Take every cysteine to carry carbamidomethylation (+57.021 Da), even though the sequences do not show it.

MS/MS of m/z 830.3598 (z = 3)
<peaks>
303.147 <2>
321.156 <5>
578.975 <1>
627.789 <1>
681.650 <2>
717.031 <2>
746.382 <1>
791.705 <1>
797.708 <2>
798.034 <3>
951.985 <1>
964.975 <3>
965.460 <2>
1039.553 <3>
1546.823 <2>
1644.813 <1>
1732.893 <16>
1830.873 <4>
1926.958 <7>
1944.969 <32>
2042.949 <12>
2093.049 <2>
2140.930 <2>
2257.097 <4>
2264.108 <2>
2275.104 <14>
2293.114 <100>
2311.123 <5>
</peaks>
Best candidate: GSGFPDGEGS[+79.9663]S[+79.9663]RRPTLTTFFGR
Assignment confidence: very low, 35%
Also possible: GS[+79.9663]GFPDGEGSS[+79.9663]RRPTLTTFFGR (very low, 5%); anything else (low, 60%)
Same sequence; the site is what is uncertain.
Neutral mass: 2488.058 Da
Peak assignments (best match):
2042.949  y18-98
1830.873  y16-98
1039.553  y9
2140.930  y18
797.708  precursor-98^3
1644.813  y14-98

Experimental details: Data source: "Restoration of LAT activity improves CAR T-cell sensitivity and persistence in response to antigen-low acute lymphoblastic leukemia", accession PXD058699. The sample material stems from Homo sapiens. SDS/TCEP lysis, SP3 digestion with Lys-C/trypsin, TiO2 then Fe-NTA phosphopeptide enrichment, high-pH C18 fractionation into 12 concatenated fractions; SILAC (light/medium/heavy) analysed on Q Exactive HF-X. The proteins underwent trypsin digestion. The spectra were recorded on Q Exactive HF-X. Multiply charged fragments may be listed at their singly charged m/z, since the data were charge-deconvoluted.